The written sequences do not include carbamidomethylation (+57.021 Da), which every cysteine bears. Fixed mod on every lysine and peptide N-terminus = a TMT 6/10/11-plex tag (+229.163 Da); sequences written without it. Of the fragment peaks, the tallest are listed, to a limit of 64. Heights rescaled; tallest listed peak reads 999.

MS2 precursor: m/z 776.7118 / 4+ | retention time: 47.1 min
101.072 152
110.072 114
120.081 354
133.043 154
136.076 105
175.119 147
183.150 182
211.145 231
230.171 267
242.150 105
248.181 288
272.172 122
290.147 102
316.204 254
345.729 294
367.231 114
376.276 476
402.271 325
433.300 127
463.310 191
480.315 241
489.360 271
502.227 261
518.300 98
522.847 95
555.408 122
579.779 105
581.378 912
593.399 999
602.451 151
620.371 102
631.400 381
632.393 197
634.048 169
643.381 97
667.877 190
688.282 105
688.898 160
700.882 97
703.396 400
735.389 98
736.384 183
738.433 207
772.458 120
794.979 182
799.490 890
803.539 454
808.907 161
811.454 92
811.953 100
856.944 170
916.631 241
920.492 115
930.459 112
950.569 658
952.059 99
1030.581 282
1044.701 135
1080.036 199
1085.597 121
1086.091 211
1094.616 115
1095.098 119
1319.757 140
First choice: HLLPLIQCPTLIVHGEKDPLVPR (high)
Chemical formula: C137[13C]8H241N35[15N]2O35S | Precursor error: +1.1 ppm | Source protein: Biphenyl hydrolase like (Bphl, F7FBS0) | Residues: 227-249 | Neutral mass: 3102.818 Da | Stretches of unproven order: P9-L11, G15-D18, P19-V21
Fragment ions:
101.072 152 Imm-Q
110.072 114 Imm-H
120.081 354 ?
133.043 154 Imm-C(cam)
136.076 105 ?
175.119 147 y1
183.150 182 LP-28 internal
211.145 231 LP internal
230.171 267 intact tag
242.150 105 IQ internal
248.181 288 ?
272.172 122 y2
290.147 102 ?
316.204 254 ?
345.729 294 b4^2+
367.231 114 b1
376.276 476 ?
402.271 325 b5^2+
433.300 127 ?
463.310 191 ?
480.315 241 b2
489.360 271 ?
502.227 261 ?
518.300 98 ?
522.847 95 b7^2+
555.408 122 ?
579.779 105 ?
581.378 912 y5
593.399 999 b3
602.451 151 ?
620.371 102 y9^2+
631.400 381 ?
632.393 197 ?
634.048 169 y15^3+
643.381 97 ?
667.877 190 ?
688.282 105 ?
688.898 160 y10^2+
700.882 97 ?
703.396 400 ?
735.389 98 ?
736.384 183 ?
738.433 207 y11^2+
772.458 120 precursor-17^4+
794.979 182 y12^2+
799.490 890 ?
803.539 454 b5
808.907 161 ?
811.454 92 ?
811.953 100 ?
856.944 170 ?
916.631 241 b6
920.492 115 ?
930.459 112 ?
950.569 658 y15^2+
952.059 99 ?
1030.581 282 y16^2+
1044.701 135 ?
1080.036 199 ?
1085.597 121 y17-18^2+
1086.091 211 y17-17^2+
1094.616 115 y17^2+
1095.098 119 ?
1319.757 140 ?

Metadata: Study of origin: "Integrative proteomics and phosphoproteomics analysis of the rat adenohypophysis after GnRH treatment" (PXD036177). Sample organism: Rattus norvegicus. The peptides result from digestion with trypsin. Fragmentation: HCD; instrument: Q Exactive HF.